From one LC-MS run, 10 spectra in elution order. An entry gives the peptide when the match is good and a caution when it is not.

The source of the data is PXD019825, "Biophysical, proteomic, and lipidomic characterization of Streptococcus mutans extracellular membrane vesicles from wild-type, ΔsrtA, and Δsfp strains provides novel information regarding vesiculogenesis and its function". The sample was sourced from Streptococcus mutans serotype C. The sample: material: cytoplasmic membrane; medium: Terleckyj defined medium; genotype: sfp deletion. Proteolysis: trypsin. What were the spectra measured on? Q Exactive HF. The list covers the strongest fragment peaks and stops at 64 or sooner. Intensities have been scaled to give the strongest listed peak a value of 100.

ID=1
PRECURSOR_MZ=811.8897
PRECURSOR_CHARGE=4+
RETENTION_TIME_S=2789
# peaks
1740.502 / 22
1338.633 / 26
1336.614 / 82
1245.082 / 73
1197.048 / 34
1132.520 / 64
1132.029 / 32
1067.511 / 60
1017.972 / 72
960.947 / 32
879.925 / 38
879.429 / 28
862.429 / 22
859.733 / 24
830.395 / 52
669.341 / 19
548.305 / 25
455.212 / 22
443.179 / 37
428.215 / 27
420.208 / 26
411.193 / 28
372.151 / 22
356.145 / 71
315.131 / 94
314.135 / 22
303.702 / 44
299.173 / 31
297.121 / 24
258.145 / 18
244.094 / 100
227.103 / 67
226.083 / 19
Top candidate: AINEAGISPEEVNYVNAHGTSTQANEKGESK [90%]
Calculated monoisotopic mass: 3243.5280 Da
Peak labels:
y4	420.208
y5	548.305
y8	862.429
y13	1336.614
y17^2	879.429
y18^2	960.947
y19^2	1017.972
y20^2	1067.511
y21^2	1132.029
y23^2	1245.082
y23^3	830.395
b3	299.173
b4	428.215
b4-17	411.193
int. NE-18	226.083
int. PE	227.103
int. NE	244.094
int. EK	258.145
int. NEA-18	297.121
int. SPE	314.135
int. NEA	315.131
int. PEE	356.145
int. NEAG	372.151
int. SPEE	443.179
int. PEEV	455.212
y17^2 iso1	879.925

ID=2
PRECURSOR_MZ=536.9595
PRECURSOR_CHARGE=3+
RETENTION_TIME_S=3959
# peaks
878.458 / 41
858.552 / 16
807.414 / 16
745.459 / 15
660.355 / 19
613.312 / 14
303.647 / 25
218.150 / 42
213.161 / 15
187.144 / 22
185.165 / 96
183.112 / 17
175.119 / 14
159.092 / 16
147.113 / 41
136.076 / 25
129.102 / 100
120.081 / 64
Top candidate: LVENFKAFN[Deamidated]DVIAK [85%] or something unlisted [15%]
Calculated monoisotopic mass: 1607.8559 Da
Peak labels:
y1	147.113
y2	218.150
y6	660.355
y7	807.414
y8	878.458
b2	213.161
y1-18	129.102
a2	185.165
F immonium	120.081

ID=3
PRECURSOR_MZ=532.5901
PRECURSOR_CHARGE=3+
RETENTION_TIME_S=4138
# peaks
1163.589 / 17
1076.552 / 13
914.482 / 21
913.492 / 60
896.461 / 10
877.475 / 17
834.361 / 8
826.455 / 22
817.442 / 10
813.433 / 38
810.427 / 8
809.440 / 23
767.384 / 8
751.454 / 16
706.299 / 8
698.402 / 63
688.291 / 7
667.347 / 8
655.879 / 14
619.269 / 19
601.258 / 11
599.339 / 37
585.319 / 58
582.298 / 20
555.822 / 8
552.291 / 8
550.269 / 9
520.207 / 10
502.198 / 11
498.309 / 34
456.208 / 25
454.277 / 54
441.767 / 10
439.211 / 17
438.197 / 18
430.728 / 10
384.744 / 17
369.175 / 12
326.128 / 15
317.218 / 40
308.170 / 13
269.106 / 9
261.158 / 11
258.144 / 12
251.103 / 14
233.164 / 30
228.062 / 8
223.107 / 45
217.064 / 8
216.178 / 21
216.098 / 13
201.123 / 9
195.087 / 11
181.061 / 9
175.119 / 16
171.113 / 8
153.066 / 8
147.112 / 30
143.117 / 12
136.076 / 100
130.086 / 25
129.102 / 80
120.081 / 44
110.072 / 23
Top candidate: M[Oxidation]N[Deamidated]GLSYSQLMHGLK [99%]
Calculated monoisotopic mass: 1594.7484 Da
Peak labels:
y1	147.112
y3	317.218
y4	454.277
y5	585.319
y6	698.402
y7	826.455
y8	913.492
y9	1076.552
y10	1163.589
y10^2	582.298
y12^2	667.347
b5	520.207
y1-18	129.102
y1-17	130.086
y7-17	809.440
y8-17	896.461
b4-64	369.175
b5-64	456.208
b5-18	502.198
b6-64	619.269
b7-64	706.299
b8-64	834.361
int. GL-28	143.117
int. GL	171.113
int. HG	195.087
int. LS	201.123
int. SQ	216.098
int. SY-28	223.107
int. SY	251.103
int. GLS	258.144
int. MH	269.106
int. HGL	308.170
int. MHG	326.128
int. LMHG	439.211
H immonium	110.072
Y immonium	136.076

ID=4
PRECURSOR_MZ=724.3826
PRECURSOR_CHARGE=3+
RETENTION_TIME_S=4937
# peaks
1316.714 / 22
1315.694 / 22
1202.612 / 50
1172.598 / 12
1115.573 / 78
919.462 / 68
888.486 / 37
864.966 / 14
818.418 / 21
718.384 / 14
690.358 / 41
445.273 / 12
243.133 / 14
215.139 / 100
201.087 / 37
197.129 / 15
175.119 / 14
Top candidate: EIAEN[Deamidated]GLKLSPVTQC[Carbamidomethyl]LIER [90%]
Calculated monoisotopic mass: 2170.1304 Da
Peak labels:
y1	175.119
y5	690.358
y6	818.418
y7	919.462
y9	1115.573
y10	1202.612
y11	1315.694
y15^2	864.966
b2	243.133
a2	215.139
prec-18^3	718.384
int. PV	197.129
int. AE	201.087

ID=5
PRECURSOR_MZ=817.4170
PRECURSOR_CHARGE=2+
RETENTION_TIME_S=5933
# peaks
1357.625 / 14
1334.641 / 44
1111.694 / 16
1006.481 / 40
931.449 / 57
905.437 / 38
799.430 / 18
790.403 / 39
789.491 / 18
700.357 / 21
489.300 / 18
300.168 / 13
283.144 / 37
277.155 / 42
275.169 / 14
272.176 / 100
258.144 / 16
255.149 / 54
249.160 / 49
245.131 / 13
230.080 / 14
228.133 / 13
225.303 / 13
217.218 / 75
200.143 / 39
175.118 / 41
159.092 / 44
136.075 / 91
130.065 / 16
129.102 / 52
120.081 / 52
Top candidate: WLGGTLTN[Deamidated]WDTIQK [90%]
Calculated monoisotopic mass: 1632.8148 Da
Peak labels:
y2	275.169
y4	489.300
y6	790.403
y7	905.437
y8	1006.481
y12	1334.641
b2	300.168
y1-18	129.102
y2-17	258.144
a2	272.176
int. LGG	228.133
W immonium	159.092

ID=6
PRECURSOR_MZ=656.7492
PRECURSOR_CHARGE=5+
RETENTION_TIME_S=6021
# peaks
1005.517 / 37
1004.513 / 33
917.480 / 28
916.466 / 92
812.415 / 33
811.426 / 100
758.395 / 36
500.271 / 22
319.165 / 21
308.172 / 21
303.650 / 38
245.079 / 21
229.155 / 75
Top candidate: TLTGELVASSLAQGDTILIENHVGTPVKDDGK via the M+1 peak [60%] or something unlisted [40%]
Peak labels:
y7	758.395
y9	916.466
y15^2	811.426
y19^2	1004.513

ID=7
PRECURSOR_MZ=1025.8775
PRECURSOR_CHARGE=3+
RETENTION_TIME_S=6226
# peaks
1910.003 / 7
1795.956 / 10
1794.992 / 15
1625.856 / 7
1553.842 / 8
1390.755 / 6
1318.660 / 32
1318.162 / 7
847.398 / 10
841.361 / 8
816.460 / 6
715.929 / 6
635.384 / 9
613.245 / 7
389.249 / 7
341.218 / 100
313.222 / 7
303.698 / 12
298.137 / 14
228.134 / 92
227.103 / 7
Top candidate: NILVPEAAEDLDGLAYLQGKDVDFVNKK via the M+1 peak [90%]
Calculated monoisotopic mass: 3073.5972 Da
Peak labels:
y3	389.249
y5	635.384
y12	1390.755
y13	1553.842
y16	1794.992
y17	1910.003
y24^2	1318.162
b2	228.134
b3	341.218
a3	313.222
int. PE	227.103
int. PEA	298.137
int. PEAAED	613.245
y24^2 iso1	1318.660

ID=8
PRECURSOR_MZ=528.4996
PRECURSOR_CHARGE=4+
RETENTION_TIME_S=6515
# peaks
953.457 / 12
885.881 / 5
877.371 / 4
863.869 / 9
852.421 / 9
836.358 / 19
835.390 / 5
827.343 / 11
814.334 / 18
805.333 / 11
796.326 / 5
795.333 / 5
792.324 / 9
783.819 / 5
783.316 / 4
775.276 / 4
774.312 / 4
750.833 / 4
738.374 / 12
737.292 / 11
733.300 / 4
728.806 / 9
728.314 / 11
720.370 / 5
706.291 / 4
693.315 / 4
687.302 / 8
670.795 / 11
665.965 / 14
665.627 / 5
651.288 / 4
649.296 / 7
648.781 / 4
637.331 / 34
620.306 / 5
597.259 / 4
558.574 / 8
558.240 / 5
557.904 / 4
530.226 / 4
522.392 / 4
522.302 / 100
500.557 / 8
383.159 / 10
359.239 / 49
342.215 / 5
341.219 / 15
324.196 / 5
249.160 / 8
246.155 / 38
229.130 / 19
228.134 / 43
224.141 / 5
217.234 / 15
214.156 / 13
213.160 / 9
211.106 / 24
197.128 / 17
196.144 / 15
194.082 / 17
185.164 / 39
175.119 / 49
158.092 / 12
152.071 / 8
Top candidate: VQLVGDDFFVTNTDYLAR plus a calcium ion in place of two protons (+37.947 Da), site not determined [90%]
Peak labels:
y1	175.119
y2	246.155
y3	359.239
y4	522.302
y5	637.331
y6	738.374
y7	852.421
y8	953.457
y14^2	836.358
y15^2	885.881
b2	228.134
b3	341.219
y1-17	158.092
y2-17	229.130
y3-17	342.215
y5-17	620.306
y6-18	720.370
y7-17	835.390
y14-18^2	827.343
y15-17^2	877.371
b2-17	211.106
b3-17	324.196
int. LV-28	185.164
int. LV	213.160

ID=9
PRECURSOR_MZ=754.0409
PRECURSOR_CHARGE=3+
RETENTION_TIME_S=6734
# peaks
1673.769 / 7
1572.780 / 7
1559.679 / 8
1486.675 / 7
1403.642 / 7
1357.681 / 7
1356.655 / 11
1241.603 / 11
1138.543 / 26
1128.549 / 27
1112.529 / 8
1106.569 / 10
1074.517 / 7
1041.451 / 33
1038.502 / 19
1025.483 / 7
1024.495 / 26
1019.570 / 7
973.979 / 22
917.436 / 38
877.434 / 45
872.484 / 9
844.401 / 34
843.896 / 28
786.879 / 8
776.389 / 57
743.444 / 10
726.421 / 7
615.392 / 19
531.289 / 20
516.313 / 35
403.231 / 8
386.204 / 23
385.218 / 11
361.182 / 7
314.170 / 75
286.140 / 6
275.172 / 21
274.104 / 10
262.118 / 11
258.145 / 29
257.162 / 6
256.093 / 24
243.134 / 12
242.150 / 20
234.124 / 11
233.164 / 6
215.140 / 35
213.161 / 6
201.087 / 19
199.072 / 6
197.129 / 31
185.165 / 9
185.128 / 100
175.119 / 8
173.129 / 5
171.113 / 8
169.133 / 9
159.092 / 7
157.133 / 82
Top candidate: LAEIFNSEDISFEQVLQQK, carrying a sodium ion in place of a proton (+21.982 Da) at an undetermined site [90%]
Peak labels:
y2	275.172
y3	403.231
y4	516.313
y5	615.392
y6	743.444
y7	872.484
y8	1019.570
y9	1106.569
y11	1356.655
y13	1572.780
y13^2	786.879
y14^2	843.896
y15^2	917.436
y16^2	973.979
y17^2	1038.502
b2	185.128
b3	314.170
b9	1041.451
y2-18	257.162
y2-17	258.145
y3-18	385.218
y3-17	386.204
y6-17	726.421
a2	157.133
int. VL-28	185.165
int. AE	201.087
int. VL	213.161
int. EI-28	215.140
int. FN-28	234.124
int. LQ	242.150
int. EI	243.134
int. FN	262.118
y14^2 iso1	844.401

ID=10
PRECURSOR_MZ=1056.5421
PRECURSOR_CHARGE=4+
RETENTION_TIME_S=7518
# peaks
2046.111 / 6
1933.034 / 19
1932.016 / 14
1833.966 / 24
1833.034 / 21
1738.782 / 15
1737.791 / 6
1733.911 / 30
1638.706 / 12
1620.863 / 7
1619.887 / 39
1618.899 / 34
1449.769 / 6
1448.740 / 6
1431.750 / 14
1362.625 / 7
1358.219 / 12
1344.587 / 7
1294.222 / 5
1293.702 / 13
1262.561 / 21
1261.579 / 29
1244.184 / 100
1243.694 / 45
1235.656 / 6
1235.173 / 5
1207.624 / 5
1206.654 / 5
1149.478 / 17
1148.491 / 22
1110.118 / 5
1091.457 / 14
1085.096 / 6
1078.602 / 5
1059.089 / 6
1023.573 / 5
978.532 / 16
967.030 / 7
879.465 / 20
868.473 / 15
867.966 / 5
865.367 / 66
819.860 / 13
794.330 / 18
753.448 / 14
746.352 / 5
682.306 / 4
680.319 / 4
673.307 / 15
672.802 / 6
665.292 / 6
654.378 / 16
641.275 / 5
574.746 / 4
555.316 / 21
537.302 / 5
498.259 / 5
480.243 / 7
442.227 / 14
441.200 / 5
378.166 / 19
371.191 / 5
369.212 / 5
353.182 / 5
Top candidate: SHPDEVEAPEGITFEVPTATAIVVN[Deamidated]GINKEVVGQTAAYIR [45%] or SHPDEVEAPEGITFEVPTATAIVVNGIN[Deamidated]KEVVGQTAAYIR [40%] or something unlisted [15%]
Too few site-determining ions to place the modification firmly.
Peak labels, taking the likeliest candidate:
y8	879.465
y9	978.532
y11	1206.654
y15	1618.899
y16	1733.911
y24^2	1243.694
b6	665.292
b7	794.330
b8	865.367
b10	1091.457
b11	1148.491
b11^2	574.746
b12	1261.579
b13	1362.625
b15	1638.706
b15^2	819.860
b16	1737.791
y13-17	1431.750
y24-17^2	1235.173
b13-18	1344.587
b13-18^2	672.802
b14-18^2	746.352
int. VPTA	369.212
int. PTAT	371.191
int. TFE	378.166
int. PDEV	441.200
int. PTATA	442.227
int. PEGIT	498.259
int. PTATAI	555.316
int. PDEVEA	641.275